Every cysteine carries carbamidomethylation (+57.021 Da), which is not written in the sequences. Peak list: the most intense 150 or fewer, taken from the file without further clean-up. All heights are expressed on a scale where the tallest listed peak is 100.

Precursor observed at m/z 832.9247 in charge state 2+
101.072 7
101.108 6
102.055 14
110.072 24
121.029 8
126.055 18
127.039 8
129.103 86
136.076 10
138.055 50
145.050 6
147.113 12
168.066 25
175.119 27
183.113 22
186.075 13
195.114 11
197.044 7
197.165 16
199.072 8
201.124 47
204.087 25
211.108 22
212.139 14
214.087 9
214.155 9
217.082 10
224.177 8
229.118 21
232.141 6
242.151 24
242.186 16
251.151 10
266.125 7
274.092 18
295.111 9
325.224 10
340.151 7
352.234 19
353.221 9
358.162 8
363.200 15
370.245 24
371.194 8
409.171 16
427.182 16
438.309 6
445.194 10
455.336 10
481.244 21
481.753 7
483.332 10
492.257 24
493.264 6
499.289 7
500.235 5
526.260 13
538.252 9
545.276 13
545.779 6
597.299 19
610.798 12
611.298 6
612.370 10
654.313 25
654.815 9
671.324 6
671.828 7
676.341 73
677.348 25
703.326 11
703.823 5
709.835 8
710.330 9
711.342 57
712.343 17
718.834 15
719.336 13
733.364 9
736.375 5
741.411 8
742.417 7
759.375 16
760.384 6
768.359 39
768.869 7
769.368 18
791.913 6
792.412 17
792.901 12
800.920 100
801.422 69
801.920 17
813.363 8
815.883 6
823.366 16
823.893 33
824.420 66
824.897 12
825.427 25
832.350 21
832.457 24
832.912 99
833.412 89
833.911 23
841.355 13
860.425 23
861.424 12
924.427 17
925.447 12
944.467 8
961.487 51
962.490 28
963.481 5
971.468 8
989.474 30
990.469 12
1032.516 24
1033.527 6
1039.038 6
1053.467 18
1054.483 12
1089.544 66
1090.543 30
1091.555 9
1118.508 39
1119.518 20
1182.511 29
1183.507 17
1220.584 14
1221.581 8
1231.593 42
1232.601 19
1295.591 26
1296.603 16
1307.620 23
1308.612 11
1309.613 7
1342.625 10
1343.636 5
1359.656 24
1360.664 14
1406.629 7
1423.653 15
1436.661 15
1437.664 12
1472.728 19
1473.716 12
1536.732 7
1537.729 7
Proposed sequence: KLQLEETM(ox)PSPYGR (very high, 99%)
Chemical formula: C72H117N19O24S
Calculated monoisotopic mass: 1663.8240 Da
Error: +6.5 ppm
Explained intensity: 34%
Cleavages seen: 10 of 13
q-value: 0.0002
Protein's organism: Homo sapiens
Observed mass: 1663.835 Da
Residues whose order the peaks leave open: T7-M8, P9-S10, P11-Y12
Annotation:
175.119 → y1
232.141 → y2
492.257 → y4
676.341 → y6
924.427 → y8
1053.467 → y9
1182.511 → y10
1295.591 → y11
1423.653 → y12
1536.732 → y13
242.186 → b2
370.245 → b3
483.332 → b4
612.370 → b5
741.411 → b6
759.375 → y7-CH4SO
860.425 → y8-CH4SO
989.474 → y9-CH4SO
1118.508 → y10-CH4SO
1231.593 → y11-CH4SO
1359.656 → y12-CH4SO
1406.629 → y12-NH3
703.326 → y12-H2O++
224.177 → b2-H2O
352.234 → b3-H2O
353.221 → b3-NH3
101.108 → a1
455.336 → a4
800.920 → prec-CH4SO++
371.194 → internal QLE
500.235 → internal QLEE
101.072 → Imm-Q
102.055 → Imm-E
136.076 → Imm-Y
493.264 → y4 isotope
677.348 → y6 isotope
703.823 → y12-H2O++ isotope
742.417 → b6 isotope
760.384 → y7-CH4SO isotope
801.422 → prec-CH4SO++ isotope
801.920 → prec-CH4SO++ 2nd isotope
861.424 → y8-CH4SO isotope
990.469 → y9-CH4SO isotope
1119.518 → y10-CH4SO isotope
1183.507 → y10 isotope
1232.601 → y11-CH4SO isotope
1296.603 → y11 isotope
1360.664 → y12-CH4SO isotope
1537.729 → y13 isotope

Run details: The sample comes from Homo sapiens. Conditions of this sample: strain: VCaP; material: prostate cancer cell line. Digestion: trypsin. Mass spectrometer Q Exactive Plus, fragmentation HCD.